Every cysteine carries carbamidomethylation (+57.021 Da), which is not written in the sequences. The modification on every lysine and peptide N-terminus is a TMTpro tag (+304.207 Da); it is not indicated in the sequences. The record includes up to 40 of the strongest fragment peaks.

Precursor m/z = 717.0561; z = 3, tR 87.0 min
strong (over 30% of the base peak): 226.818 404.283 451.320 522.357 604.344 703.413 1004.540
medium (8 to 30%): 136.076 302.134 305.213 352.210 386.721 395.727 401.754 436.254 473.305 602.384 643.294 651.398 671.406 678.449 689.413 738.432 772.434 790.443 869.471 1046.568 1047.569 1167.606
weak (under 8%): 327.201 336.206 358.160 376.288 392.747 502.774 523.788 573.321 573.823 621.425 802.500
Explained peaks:
- y1, 451.320
- y2, 522.357
- y3, 651.398
- y4, 738.432
- y5, 869.471
- b2, 473.305
- b3, 604.344
- b4, 703.413
- b5, 790.443
- b7, 1004.540
- b8, 1167.606
- b5-H2O, 772.434
- internal SVD, 302.134
- imm(Y), 136.076
- intact tag, 305.213
First choice: PAMVSVDYLMSEAK (prob. 99%)
Mods: only the fixed ones
Share of listed intensity explained: 57%
Source protein: Porin (Bd0459, Q6MQK7)
Position in protein: 234-247
Taxon: Bdellovibrio bacteriovorus
Order not fixed by the main ion series: P1-A2, V6-D7

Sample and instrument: The sample was digested using trypsin. Spectra from Orbitrap Fusion Lumos.